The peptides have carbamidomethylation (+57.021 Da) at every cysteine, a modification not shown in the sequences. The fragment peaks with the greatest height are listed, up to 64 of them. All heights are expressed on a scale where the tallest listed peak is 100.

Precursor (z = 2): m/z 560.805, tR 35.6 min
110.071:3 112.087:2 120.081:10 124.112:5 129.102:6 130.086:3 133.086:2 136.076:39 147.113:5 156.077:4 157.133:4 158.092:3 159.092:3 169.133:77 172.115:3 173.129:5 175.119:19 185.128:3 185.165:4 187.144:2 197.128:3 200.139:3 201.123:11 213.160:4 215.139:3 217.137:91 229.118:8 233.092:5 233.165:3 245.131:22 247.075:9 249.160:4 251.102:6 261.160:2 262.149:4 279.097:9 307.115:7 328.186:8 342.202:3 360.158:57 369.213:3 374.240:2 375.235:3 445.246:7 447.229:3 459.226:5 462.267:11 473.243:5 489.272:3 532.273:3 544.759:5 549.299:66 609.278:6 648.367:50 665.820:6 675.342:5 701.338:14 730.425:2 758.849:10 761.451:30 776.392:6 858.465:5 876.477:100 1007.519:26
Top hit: IMDLVSSLSR
Confidence: 0.99
Close rivals: none in contention
Mods: none | Elemental formula: C47H85N13O16S | Matched intensity: 66% | Protein: Neprilysin (MME, P08473) | Residues: 376-385 | Species: Homo sapiens
Peaks accounted for:
mz,ion
876.477,y8
217.137,a2
549.299,y5
360.158,b3
648.367,y6
761.451,y7
1007.519,y9
245.131,b2
175.119,y1
462.267,y4
201.123,internal-SL
247.075,internal-MD
328.186,internal-DLV
229.118,internal-DL
445.246,a4
173.129,internal-SL-CO
459.226,internal-MDLV
473.243,b4
858.465,y8-H2O
185.165,internal-LV-CO
262.149,y2
213.160,internal-LV
158.092,y1-NH3
375.235,y3
532.273,y5-NH3
112.087,imm(R-NH3)

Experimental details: The sample under study is from Homo sapiens. Experimental condition: material: urine; clinical group: healthy; extract: protein fraction (ultrafiltration retentate, digested); fraction: fraction 3-5; method: LC-MS/MS, Q Exactive. Dissociation method: HCD.